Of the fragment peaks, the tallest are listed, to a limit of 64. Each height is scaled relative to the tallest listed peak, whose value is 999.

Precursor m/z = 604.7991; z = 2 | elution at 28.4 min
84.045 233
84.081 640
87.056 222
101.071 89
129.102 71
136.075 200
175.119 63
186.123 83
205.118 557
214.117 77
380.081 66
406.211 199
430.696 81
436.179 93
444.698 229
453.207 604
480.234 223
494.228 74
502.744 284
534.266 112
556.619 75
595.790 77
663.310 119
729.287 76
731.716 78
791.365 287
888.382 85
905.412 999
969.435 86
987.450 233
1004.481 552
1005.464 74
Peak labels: y2 +VS at 205.12 | b2 +K(gg)Y at 406.21 | b3 +Q at 534.27 | b4 +E at 663.31 | b5 +Q at 791.37 | b6 +N at 905.41 | b6++ at 453.21 | b7 +V at 1004.48 | b7++ at 502.74 | b6-NH3 at 888.38 | b6-NH3++ at 444.70 | b7-NH3 at 987.45 | b7-NH3++ at 494.23 | parent-H2O++ at 595.79 | int. NV-CO at 186.12 | int. NV at 214.12 | imm. E-H2O at 84.05 | imm. N at 87.06 | imm. Q at 101.07 | imm. Y at 136.08
Interpretation: K(gg)YQEQNVVS
Estimated probability: 0.99
Modifications: a diglycine remnant of ubiquitin on K1
Formula: C51H81N15O19
Calculated monoisotopic mass: 1207.5833 Da
Intensity explained: 77%
Protein's organism: Mus musculus
Stretches of unproven order: K1-Y2, V8-S9

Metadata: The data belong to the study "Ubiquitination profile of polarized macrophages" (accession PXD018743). The biological material was derived from Mus musculus. Conditions of this sample: material: macrophages; treatment: lipopolysaccharide; extract: K-ε-GG ubiquitin remnant peptide enrichment. Digestion enzyme: trypsin. MS2 spectra: HCD, acquired on Q Exactive.